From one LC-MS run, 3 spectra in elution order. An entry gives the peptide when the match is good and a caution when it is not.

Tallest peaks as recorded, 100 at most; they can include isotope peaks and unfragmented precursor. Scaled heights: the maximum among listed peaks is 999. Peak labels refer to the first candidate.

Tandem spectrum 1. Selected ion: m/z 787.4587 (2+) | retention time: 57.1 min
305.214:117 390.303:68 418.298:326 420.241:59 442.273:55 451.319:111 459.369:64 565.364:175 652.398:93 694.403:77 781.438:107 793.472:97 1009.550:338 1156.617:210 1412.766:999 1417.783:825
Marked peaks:
y1: 451.319
y3: 694.403
y4: 793.472
y7: 1156.617
b1: 418.298
b2: 565.364
b3: 652.398
b4: 781.438
b6: 1009.550
a1: 390.303
cleaved tag: 305.214
Best candidate: [TMTpro]-LFSEVENK[TMTpro]
P(correct): 99%

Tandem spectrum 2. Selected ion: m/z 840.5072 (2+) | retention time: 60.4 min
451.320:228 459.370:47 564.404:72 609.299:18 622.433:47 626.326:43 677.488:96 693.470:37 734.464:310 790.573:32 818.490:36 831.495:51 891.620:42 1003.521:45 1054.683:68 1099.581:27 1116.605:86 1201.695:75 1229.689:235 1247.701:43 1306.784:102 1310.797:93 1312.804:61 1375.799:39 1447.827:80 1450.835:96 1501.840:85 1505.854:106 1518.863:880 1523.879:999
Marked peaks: nothing assigned
Best candidate: none found

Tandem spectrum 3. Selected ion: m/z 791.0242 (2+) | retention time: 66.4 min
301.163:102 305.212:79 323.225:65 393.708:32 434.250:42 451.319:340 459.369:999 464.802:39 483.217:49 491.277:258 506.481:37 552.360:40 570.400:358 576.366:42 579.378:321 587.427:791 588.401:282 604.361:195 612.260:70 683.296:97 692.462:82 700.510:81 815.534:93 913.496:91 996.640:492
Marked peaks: nothing assigned
Best candidate: not identified

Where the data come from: Organism: Homo sapiens. The study asks how cancer-associated fibroblasts make EML4-ALK-driven non-small cell lung cancer cells resistant to ALK kinase inhibitors. Cell-type-specific labelling with amino acid precursors (CTAP) was combined with TMTpro 16-plex expression proteomics to compare cancer cells in monoculture and in coculture with fibroblasts, treated with vehicle (DMSO) or an ALK inhibitor, with 4 replicates each. All runs here are high-pH fractions of one multiplexed pool. Urea lysis, reduction/alkylation, Lys-C digestion, TMTpro 16-plex labelling, pooling, high-pH reversed-phase fractionation into 24 concatenated fractions; nanoLC C18 120-min gradient, Q Exactive HF-X, top-20 DDA. Experimental condition: run type: fraction series; extract: whole proteome (no phospho-enrichment); tmt channels: vehicle (DMSO) or ALK inhibitor (AL1), monoculture or coculture with fibroblasts, 4 replicates each; fraction: 18.